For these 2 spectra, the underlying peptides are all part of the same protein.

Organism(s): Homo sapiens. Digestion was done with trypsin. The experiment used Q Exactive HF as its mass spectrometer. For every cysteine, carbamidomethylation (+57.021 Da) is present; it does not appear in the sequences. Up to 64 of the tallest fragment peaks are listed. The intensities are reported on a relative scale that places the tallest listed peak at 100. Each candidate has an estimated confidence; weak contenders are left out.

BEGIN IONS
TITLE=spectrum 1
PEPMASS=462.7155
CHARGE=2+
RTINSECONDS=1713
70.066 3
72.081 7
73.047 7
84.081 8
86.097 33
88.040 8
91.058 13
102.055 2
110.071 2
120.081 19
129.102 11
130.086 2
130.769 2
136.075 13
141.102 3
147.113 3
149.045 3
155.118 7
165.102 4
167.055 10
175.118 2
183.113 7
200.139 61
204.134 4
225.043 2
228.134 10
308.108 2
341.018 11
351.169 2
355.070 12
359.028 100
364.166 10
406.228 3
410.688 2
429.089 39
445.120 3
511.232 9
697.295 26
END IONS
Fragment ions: 147.113 is y(1), 204.134 is y(2), 364.166 is y(3), 511.232 is y(4), 697.295 is y(6), 228.134 is b(2), 129.102 is y(1)-H2O, 130.086 is y(1)-NH3, 200.139 is a(2), 84.081 is immonium K-NH3, 86.097 is immonium L/I, 102.055 is immonium E, 120.081 is immonium F
Proposed peptide: NIGEFCGK
Assignment confidence: secure

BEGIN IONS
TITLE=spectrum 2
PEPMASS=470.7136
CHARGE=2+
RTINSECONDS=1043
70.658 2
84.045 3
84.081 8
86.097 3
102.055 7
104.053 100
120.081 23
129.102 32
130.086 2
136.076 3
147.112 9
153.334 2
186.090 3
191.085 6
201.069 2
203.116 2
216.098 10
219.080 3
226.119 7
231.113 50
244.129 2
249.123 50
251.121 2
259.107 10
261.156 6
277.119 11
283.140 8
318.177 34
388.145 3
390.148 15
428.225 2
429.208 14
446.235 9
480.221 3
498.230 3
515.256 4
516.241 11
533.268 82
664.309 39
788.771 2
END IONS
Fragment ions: 147.112 is y(1), 261.156 is y(2), 318.177 is y(3), 446.235 is y(4), 533.268 is y(5), 664.309 is y(6), 277.119 is b(2), 129.102 is y(1)-H2O, 130.086 is y(1)-NH3, 244.129 is y(2)-NH3, 428.225 is y(4)-H2O, 429.208 is y(4)-NH3, 515.256 is y(5)-H2O, 516.241 is y(5)-NH3, 259.107 is b(2)-H2O, 390.148 is b(3)-H2O, 102.055 is a(1), 249.123 is a(2), 191.085 is internal MS-CO, 201.069 is internal MS-H2O, 216.098 is internal SQ, 219.080 is internal MS, 84.045 is immonium E-H2O, 84.081 is immonium K-NH3, 104.053 is immonium M, 120.081 is immonium F
Proposed peptide: EFMSQGNK
Assignment confidence: secure

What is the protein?
Complement C1r subcomponent (C1R, P00736).

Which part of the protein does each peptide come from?
EFMSQGNK (104-111), NIGEFCGK (263-270).

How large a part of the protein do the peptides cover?
16 out of 705 residues (2%).